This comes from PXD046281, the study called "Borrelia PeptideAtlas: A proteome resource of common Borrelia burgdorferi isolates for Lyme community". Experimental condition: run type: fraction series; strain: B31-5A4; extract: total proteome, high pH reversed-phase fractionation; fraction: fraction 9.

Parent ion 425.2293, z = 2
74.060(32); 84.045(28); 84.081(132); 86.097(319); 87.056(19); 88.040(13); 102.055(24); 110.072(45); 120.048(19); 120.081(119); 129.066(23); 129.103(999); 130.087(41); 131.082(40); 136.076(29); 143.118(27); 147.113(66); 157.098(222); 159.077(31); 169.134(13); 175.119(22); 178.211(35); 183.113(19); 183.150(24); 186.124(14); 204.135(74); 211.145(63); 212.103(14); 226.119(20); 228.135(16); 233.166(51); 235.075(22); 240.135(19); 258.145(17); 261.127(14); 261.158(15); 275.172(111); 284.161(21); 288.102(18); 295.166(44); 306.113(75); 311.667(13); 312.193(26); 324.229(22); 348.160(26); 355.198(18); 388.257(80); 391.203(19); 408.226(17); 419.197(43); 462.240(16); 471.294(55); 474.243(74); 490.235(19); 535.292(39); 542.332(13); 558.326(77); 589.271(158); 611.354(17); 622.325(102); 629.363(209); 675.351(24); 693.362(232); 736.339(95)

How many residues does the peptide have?
Peptide length = 9 residues.

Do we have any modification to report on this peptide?
Yes. Present: oxidation on M5.

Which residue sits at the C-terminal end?
Residue: lysine (K).

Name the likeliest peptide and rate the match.
1) GVASM[Oxidation]LAGK, 99%

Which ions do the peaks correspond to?
  129.103 a2
  86.097 imm. L/I
  693.362 y7
  157.098 b2
  629.363 y7-64
  84.081 imm. K-17
  275.172 y3
  622.325 y6
  388.257 y4
  558.326 y6-64
  306.113 internal ASM[Oxidation]
  204.135 y2
  147.113 y1
  471.294 y5-64
  419.197 internal ASM[Oxidation]L
  130.087 y1-17
  131.082 internal AS-28
  535.292 y5
  159.077 internal AS
  348.160 internal SM[Oxidation]L
  675.351 y7-18
  129.066 internal AG
  235.075 internal SM[Oxidation]
  288.102 internal ASM[Oxidation]-18
  258.145 y3-17
  228.135 b3
  261.127 internal M[Oxidation]L
  186.124 y2-18
  311.667 y6^2+

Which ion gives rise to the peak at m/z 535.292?
The ion y5 gives the peak at m/z 535.292; it corresponds to the last 5 residues (MLAGK), charge 1+.

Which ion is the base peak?
The peak at m/z 129.103 is a2: the first 2 residues (GV), charge 1+, minus CO.

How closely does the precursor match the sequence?
The m/z should be 425.2286 in theory, so the error is +1.7 ppm.